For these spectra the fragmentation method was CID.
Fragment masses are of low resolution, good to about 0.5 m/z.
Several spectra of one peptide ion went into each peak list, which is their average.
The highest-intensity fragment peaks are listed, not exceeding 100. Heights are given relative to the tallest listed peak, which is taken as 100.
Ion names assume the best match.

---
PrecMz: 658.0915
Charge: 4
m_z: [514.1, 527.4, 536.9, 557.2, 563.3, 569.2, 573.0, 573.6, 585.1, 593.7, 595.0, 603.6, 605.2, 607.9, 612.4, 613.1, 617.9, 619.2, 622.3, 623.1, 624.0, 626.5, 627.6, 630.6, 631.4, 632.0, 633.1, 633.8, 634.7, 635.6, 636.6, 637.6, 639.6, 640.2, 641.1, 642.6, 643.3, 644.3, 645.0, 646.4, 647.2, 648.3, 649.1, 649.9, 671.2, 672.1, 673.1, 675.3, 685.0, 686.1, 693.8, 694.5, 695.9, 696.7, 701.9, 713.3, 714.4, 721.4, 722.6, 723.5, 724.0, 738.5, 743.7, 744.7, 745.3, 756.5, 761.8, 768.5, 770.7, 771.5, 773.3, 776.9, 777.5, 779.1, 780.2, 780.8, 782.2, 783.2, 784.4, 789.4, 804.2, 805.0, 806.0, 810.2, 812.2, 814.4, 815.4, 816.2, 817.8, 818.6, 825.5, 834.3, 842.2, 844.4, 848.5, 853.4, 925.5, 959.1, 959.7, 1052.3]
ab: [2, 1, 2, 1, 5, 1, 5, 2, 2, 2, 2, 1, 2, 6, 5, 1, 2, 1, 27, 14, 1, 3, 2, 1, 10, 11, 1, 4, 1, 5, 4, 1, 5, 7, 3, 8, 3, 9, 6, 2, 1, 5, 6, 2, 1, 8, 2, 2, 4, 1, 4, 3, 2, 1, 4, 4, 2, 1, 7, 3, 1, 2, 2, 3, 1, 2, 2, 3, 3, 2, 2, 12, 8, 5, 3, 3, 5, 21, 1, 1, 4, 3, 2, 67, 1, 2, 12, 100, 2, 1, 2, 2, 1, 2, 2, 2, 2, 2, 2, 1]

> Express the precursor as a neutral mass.
The value is 2628.337 Da, the product of (m/z − 1.00728) and 4.

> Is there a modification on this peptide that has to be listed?
No, there is none to report.

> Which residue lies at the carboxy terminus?
That is lysine (K).

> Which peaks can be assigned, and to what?
622.3 y10 2+ | 644.3 b11 2+ | 776.9 y19-H2O 3+ | 816.2 y20 3+

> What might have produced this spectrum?
ALVDKWPDFNTVVVRPQEQEMK
Confidence in the match: firm
Other contenders: none in contention

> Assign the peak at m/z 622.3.
m/z 622.3 corresponds to y10 2+, i.e. the last 10 residues (VVRPQEQEMK), charge 2+.